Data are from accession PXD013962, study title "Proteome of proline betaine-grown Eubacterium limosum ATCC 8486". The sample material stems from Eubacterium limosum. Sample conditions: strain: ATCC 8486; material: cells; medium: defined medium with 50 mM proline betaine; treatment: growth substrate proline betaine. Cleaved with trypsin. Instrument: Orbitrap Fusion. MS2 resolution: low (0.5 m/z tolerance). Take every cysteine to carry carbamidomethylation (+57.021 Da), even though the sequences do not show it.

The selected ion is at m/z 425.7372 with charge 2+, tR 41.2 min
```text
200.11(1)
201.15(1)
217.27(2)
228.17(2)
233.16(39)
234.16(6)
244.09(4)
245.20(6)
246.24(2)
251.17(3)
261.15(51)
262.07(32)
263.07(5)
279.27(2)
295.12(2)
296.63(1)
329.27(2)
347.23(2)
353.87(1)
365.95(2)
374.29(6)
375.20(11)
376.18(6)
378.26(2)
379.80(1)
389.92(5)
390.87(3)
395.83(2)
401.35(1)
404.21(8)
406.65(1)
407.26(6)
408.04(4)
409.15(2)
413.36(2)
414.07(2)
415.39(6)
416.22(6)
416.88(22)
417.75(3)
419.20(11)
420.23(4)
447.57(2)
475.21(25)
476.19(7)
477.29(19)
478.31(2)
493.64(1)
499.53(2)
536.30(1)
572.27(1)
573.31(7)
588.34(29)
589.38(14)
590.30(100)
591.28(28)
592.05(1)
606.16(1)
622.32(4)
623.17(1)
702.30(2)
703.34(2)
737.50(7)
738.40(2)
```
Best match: unidentified
Observed mass: 849.460 Da